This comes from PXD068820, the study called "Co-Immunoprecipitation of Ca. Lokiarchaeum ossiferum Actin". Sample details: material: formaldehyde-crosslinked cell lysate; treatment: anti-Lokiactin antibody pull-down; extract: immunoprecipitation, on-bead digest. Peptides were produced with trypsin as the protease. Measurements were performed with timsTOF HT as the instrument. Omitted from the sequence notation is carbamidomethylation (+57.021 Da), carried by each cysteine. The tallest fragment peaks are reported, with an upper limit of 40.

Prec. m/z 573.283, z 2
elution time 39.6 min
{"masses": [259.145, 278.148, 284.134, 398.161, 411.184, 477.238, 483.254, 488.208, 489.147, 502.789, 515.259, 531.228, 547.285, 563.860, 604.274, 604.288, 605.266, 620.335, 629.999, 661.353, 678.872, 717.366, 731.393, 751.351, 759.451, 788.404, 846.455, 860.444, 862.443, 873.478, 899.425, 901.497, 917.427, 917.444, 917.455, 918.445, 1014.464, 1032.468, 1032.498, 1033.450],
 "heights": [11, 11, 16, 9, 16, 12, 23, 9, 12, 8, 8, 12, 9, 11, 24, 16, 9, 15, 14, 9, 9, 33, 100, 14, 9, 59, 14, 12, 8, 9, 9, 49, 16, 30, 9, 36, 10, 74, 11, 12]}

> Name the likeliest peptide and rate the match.
LDEALYYMK
Reliability: very strong
Competing matches: n/a

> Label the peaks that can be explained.
278.148: y2; 604.274: y4; 717.366: y5; 788.404: y6; 917.444: y7; 1032.468: y8; 899.425: y7-H2O; 1014.464: y8-H2O; 411.184: b4-H2O

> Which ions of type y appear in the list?
y2, y4, y5, y6, y7 and y8.